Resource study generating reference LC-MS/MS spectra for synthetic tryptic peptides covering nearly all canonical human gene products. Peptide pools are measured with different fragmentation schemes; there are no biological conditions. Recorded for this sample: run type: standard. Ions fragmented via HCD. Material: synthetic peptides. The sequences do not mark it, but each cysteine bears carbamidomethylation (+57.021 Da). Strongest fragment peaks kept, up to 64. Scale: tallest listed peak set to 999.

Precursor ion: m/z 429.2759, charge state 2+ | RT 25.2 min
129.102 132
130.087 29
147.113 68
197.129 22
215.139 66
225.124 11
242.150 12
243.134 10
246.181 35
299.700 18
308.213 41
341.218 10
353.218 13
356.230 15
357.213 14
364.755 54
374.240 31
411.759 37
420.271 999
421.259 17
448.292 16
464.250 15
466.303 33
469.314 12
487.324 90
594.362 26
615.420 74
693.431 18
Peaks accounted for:
* 147.113 = y1
* 246.181 = y2
* 374.240 = y3
* 487.324 = y4
* 615.420 = y5
* 308.213 = y5++
* 364.755 = y6++
* 243.134 = b2
* 129.102 = y1-H2O
* 130.087 = y1-NH3
* 356.230 = y3-H2O
* 357.213 = y3-NH3
* 469.314 = y4-H2O
* 299.700 = y5-NH3++
* 225.124 = b2-H2O
* 353.218 = b3-H2O
* 466.303 = b4-H2O
* 594.362 = b5-H2O
* 693.431 = b6-H2O
* 215.139 = a2
* 420.271 = parent-H2O++
* 242.150 = int LQ
* 341.218 = int LQV
Candidates, best first:
1) ELKLQVK: almost certain, 99%
Chemical formula: C39H72N10O11
Bonds covered: 6 of 6
Residues the ladder does not order: none